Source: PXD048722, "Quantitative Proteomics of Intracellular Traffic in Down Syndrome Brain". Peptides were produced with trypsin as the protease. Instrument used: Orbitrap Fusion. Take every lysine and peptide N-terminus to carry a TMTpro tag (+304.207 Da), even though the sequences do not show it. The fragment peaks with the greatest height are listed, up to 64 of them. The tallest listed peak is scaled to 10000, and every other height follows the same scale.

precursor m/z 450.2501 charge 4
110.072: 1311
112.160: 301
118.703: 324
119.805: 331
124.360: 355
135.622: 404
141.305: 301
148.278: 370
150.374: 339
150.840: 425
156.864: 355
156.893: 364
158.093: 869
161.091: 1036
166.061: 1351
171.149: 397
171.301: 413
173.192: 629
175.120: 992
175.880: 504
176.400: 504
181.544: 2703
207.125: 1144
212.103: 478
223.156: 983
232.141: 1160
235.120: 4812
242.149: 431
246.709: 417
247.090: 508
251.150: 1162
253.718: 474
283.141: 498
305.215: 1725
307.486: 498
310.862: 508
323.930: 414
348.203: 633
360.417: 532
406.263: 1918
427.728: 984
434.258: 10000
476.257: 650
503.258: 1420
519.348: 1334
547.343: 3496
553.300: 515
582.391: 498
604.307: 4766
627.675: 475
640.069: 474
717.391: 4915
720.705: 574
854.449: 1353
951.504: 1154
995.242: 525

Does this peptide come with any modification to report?
No, there is none to report.

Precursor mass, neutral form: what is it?
1796.971 Da, the result of (m/z minus 1.00728) times 4.

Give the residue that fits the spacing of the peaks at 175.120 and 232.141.
Spacing 57.021 -> glycine (G), residue mass 57.021.

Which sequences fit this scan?
EIAGATPHITAAEGR 0.99

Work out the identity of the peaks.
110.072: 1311 immonium H
112.160: 301 ?
118.703: 324 ?
119.805: 331 ?
124.360: 355 ?
135.622: 404 ?
141.305: 301 ?
148.278: 370 ?
150.374: 339 ?
150.840: 425 ?
156.864: 355 ?
156.893: 364 ?
158.093: 869 y1-NH3
161.091: 1036 ?
166.061: 1351 ?
171.149: 397 ?
171.301: 413 ?
173.192: 629 ?
175.120: 992 y1
175.880: 504 ?
176.400: 504 ?
181.544: 2703 ?
207.125: 1144 internal PH-CO
212.103: 478 ?
223.156: 983 internal HI-CO
232.141: 1160 y2
235.120: 4812 internal PH
242.149: 431 internal IAG
246.709: 417 ?
247.090: 508 ?
251.150: 1162 internal HI
253.718: 474 ?
283.141: 498 ?
305.215: 1725 whole tag
307.486: 498 ?
310.862: 508 ?
323.930: 414 ?
348.203: 633 internal PHI
360.417: 532 ?
406.263: 1918 a1
427.728: 984 y8^2
434.258: 10000 b1
476.257: 650 y9^2
503.258: 1420 y5
519.348: 1334 a2
547.343: 3496 b2
553.300: 515 ?
582.391: 498 ?
604.307: 4766 y6
627.675: 475 ?
640.069: 474 ?
717.391: 4915 y7
720.705: 574 ?
854.449: 1353 y8
951.504: 1154 y9
995.242: 525 ?